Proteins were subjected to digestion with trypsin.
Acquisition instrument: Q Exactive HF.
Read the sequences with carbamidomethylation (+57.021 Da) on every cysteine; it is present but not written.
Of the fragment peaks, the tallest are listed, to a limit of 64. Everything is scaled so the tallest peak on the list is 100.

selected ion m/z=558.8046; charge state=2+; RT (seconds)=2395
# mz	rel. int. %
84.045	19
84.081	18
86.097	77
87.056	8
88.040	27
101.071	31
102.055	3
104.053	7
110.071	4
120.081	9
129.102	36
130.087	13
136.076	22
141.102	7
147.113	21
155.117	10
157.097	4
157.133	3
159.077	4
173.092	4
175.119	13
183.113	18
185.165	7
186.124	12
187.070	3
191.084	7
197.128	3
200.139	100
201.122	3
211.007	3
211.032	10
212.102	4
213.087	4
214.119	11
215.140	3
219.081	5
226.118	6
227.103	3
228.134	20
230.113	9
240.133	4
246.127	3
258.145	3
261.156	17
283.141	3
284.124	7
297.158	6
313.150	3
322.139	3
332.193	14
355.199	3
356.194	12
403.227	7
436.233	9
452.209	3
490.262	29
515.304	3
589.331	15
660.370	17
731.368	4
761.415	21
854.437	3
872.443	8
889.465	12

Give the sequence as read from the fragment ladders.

Converting the precursor at m/z 558.8046 (2+) to neutral mass gives 1115.595 Da.

Here is the y series, read from the C-terminus and starting from water plus a proton (19.018):
y1 147.113: +128.095 = K
y2 261.156: +114.043 = N
y3 332.193: +71.037 = A
y4 403.227: +71.034 = A
y5 490.262: +87.035 = S
y6 589.331: +99.069 = V
y7 660.370: +71.039 = A
y8 761.415: +101.045 = T
Mass difference, last y ion to MH+: 355.19 = a gap of unknown composition

b ions in order from the N-terminus, measured from a proton (1.007):
b2 228.134: +227.127 = a gap consistent with A + R, or L/I + N, or Q + V
b3 356.194: +128.060 = Q

Result: <gap 227.127>QTAVSAANK, incomplete where a mass is shown.

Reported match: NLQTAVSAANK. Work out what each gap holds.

The gap of 227.127 is NL, calculated 227.127.
The peptide's calculated mass is 1115.593 Da.

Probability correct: 99%
Annotated peaks: 84.045 immonium Q-NH3, 84.081 immonium K-NH3, 86.097 immonium L/I, 87.056 a_1, 101.071 immonium Q, 129.102 y_1-H2O, 130.087 y_1-NH3, 147.113 y_1, 159.077 SA internal, 173.092 TA internal, 200.139 a_2, 212.102 QT-H2O internal, 228.134 b_2, 230.113 QT internal, 240.133 AVS-H2O internal, 258.145 AVS internal, 261.156 y_2, 332.193 y_3, 356.194 b_3, 403.227 y_4, 436.233 y_9-H2O++, 490.262 y_5, 589.331 y_6, 660.370 y_7, 761.415 y_8, 872.443 y_9-NH3